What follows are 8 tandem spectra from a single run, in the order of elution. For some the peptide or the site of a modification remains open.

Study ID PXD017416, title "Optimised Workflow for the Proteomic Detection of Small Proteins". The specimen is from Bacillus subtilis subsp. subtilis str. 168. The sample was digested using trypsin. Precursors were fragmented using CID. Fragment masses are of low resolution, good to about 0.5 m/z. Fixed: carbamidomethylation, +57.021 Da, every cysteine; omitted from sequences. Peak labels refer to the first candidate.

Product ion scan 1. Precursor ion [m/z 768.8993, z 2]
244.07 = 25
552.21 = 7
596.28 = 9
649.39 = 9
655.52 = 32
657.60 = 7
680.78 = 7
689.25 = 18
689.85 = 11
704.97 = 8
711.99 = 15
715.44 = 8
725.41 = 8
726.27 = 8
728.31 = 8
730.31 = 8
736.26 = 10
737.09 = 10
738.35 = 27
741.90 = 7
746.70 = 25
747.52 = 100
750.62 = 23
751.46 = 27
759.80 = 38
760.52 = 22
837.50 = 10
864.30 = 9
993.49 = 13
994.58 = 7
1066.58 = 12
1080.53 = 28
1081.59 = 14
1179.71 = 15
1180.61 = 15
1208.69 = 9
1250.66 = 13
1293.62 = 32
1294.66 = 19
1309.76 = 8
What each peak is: 244.07 y2, 649.39 y5, 864.30 y7, 993.49 y8, 1080.53 y9, 1208.69 y10, 1309.76 y11, 655.52 y11++, 711.99 y12++, 1293.62 b11, 759.80 precursor-H2O++, 994.58 y8 isotope, 1081.59 y9 isotope, 1294.66 b11 isotope
Possible sequences:
1) [+43.0058]-AITQSESKYEIPK: 0.85
2) anything else: 0.15

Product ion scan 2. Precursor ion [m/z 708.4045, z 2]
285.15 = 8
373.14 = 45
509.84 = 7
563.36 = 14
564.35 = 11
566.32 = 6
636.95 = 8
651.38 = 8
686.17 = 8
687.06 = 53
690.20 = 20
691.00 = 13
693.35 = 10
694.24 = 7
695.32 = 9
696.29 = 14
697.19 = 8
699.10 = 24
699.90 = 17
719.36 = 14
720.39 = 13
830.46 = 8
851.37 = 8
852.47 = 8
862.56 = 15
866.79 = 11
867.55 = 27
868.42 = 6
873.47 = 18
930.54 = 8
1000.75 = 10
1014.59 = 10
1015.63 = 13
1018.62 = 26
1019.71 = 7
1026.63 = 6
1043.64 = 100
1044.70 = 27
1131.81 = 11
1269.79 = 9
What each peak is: 373.14 y3, 862.56 y7, 1018.62 y9, 509.84 y9++, 1131.81 y10, 566.32 y10++, 651.38 y12++, 285.15 b3, 930.54 b9, 1043.64 b10, 1269.79 b12, 1026.63 b10-NH3, 1015.63 a10, 1019.71 y9 isotope, 1044.70 b10 isotope
Possible sequences:
1) [+43.0058]-AGILGVGRYIPEK: 0.85
2) anything else: 0.15

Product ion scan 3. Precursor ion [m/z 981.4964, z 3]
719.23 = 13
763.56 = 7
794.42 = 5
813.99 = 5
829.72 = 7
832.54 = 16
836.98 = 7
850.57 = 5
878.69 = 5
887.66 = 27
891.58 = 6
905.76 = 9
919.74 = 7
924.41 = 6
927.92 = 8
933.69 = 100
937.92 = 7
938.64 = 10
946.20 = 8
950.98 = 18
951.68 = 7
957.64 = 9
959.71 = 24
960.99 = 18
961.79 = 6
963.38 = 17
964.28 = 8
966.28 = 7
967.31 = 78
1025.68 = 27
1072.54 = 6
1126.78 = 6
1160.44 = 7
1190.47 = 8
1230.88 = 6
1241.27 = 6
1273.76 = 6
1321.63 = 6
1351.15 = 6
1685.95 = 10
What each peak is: 1025.68 y10, 1126.78 y11, 1273.76 y12, 832.54 y15++, 905.76 y16++, 963.38 y17++, 1160.44 y21++, 1351.15 y25++, 933.69 y26+++, 959.71 b17++
Possible sequences:
1) [+43.0058]-TPPGNIVHTGDFKFDFTPVGEPANLTK: 0.35
2) anything else: 0.65

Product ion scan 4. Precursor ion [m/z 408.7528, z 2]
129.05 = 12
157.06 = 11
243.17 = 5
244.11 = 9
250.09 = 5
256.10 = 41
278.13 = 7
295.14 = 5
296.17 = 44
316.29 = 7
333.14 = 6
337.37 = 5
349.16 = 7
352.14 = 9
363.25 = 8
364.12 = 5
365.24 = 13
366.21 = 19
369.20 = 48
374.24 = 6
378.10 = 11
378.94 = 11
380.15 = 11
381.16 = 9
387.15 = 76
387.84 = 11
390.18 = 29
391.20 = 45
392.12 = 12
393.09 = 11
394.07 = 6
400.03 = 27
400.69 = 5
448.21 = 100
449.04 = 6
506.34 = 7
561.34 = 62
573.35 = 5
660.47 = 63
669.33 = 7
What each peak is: 244.11 y2, 391.20 y3, 448.21 y4, 561.34 y5, 660.47 y6, 157.06 b1, 256.10 b2, 369.20 b3, 573.35 b5, 374.24 y3-NH3, 352.14 b3-NH3, 129.05 a1 or y1-H2O, 400.03 precursor-H2O++, 392.12 y3 isotope, 449.04 y4 isotope
Possible sequences:
1) [+43.0058]-IVLGFPK: 0.85
2) anything else: 0.15

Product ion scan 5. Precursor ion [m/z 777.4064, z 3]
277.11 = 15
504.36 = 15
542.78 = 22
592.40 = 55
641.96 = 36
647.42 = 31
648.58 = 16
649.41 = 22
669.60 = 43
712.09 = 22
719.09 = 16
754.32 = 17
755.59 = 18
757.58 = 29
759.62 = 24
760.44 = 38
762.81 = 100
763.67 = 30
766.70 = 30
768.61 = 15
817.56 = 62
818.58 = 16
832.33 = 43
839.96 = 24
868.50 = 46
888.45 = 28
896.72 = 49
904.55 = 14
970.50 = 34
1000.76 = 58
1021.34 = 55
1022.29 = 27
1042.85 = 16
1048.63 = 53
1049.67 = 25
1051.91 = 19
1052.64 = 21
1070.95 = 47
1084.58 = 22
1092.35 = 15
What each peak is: 649.41 y5, 817.56 y7, 888.45 y8, 1048.63 y9, 759.62 y14++, 1000.76 y19++, 1084.58 b11, 542.78 b11++, 592.40 b12++, 641.96 b13++, 757.58 b15++, 818.58 y7 isotope, 1049.67 y9 isotope
Possible sequences:
1) [+43.0058]-SSIPAADKAEAVVCAPALFLEK: 0.35
2) anything else: 0.65

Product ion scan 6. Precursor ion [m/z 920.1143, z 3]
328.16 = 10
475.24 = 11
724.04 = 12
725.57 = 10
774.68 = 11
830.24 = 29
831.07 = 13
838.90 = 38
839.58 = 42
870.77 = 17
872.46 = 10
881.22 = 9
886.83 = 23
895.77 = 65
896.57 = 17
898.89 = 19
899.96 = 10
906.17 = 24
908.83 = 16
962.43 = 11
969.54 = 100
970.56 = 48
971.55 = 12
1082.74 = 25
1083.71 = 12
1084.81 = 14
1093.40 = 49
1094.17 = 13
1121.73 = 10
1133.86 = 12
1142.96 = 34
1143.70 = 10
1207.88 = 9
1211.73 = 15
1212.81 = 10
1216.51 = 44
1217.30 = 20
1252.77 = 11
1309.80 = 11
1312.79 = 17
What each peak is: 872.46 y6, 969.54 y7, 1082.74 y8, 1211.73 y9, 1312.79 y10, 962.43 y15++, 1093.40 y17++, 1142.96 y18++, 1216.51 y19++, 328.16 b3, 475.24 b4, 1121.73 b9, 1252.77 b10, 1309.80 b11, 724.04 b12++, 774.68 b13++, 838.90 b14++, 895.77 b15++, 870.77 b21+++, 1133.86 y18-H2O++, 830.24 b14-H2O++, 725.57 y5 or y11++, 970.56 y7 isotope, 1083.71 y8 isotope, 1212.81 y9 isotope
Possible sequences:
1) [+43.0058]-GNLFVYVREMGHTELPFYQQRM: 0.80
2) anything else: 0.20

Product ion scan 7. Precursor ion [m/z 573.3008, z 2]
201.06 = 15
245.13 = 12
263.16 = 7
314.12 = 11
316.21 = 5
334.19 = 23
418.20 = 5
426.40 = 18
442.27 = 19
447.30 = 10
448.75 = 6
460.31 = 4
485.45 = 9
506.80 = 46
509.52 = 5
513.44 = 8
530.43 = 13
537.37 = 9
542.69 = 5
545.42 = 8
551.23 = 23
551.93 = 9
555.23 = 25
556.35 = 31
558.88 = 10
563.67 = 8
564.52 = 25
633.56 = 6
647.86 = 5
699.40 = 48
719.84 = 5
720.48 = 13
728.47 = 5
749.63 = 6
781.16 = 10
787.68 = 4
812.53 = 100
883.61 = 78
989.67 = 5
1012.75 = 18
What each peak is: 263.16 y2, 334.19 y3, 447.30 y4, 633.56 y5, 720.48 y6, 989.67 y8, 426.40 b3, 513.44 b4, 699.40 b5, 812.53 b6, 883.61 b7, 1012.75 b8, 506.80 b8++, 245.13 y2-H2O, 316.21 y3-H2O, 485.45 a4, 564.52 precursor-H2O++
Possible sequences:
1) [+43.0058]-LLRSWLAED: 0.85
2) anything else: 0.15

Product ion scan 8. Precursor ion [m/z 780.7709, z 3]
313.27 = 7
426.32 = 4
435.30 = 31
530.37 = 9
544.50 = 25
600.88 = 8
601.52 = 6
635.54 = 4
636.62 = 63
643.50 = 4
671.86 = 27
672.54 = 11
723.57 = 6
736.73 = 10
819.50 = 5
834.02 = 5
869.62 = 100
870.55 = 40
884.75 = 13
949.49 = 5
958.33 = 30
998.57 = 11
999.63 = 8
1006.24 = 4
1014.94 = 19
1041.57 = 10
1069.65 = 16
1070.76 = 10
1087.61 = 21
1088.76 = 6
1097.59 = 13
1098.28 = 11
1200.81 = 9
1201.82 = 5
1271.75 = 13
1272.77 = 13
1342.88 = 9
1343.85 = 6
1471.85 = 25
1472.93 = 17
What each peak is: 530.37 y5, 643.50 y6, 869.62 y8, 435.30 y8++, 998.57 y9, 1069.65 y10, 834.02 y15++, 884.75 y16++, 958.33 y17++, 1014.94 y18++, 426.32 b4, 1087.61 b9, 544.50 b9++, 1200.81 b10, 600.88 b10++, 1271.75 b11, 636.62 b11++, 1342.88 b12, 671.86 b12++, 1471.85 b13, 736.73 b13++, 1097.59 b20++, 819.50 b7-H2O, 870.55 y8 isotope, 999.63 y9 isotope, 1070.76 y10 isotope, 1201.82 b10 isotope, 1343.85 b12 isotope, 1472.93 b13 isotope
Possible sequences:
1) [+43.0058]-GLVLFTYLHLAAEPELAQALK: 0.75
2) anything else: 0.25